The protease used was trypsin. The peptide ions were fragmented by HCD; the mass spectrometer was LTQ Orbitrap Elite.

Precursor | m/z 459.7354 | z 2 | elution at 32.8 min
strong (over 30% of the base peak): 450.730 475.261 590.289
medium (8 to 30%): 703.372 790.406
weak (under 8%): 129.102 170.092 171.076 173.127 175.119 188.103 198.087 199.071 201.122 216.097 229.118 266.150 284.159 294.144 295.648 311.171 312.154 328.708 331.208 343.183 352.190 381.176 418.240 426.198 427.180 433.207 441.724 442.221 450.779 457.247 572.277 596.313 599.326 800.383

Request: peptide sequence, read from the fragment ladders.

The precursor is at m/z 459.7354, its charge is 2+, and its neutral mass is 917.456 Da.

In the y series, reading runs from the C-terminus and begins at water plus a proton (19.018):
y1 175.119: +156.101 = R
y ion 331.208: +156.089 = perhaps R, or G + V (order unknown)
y ion 418.240: +87.032 = S
y ion 475.261: +57.021 = G
y ion 590.289: +115.028 = D
y ion 703.372: +113.083 = L/I
y ion 790.406: +87.034 = S
From the last y ion up to MH+: 128.06 = Q

Result: QSLDGS<gap 156.089>R, incomplete where a mass is shown. L stands for leucine or isoleucine, which have the same mass.

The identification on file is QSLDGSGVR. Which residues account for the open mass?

156.089: GV, 156.090 by calculation
Its calculated mass is 917.457 Da, and the precursor gives 917.456.

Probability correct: 0.99
Peak assignments:
173.127 SL-CO internal
175.119 y1
188.103 a2
198.087 b2-H2O
199.071 b2-NH3
201.122 SL internal
216.097 b2
229.118 LD internal
295.648 y6^2+
311.171 b3-H2O
312.154 b3-NH3
331.208 y3
343.183 y7-H2O^2+
352.190 y7^2+
418.240 y4
426.198 b4-H2O
427.180 b4-NH3
450.730 p-H2O^2+
457.247 y5-H2O
475.261 y5
572.277 y6-H2O
590.289 y6
703.372 y7
790.406 y8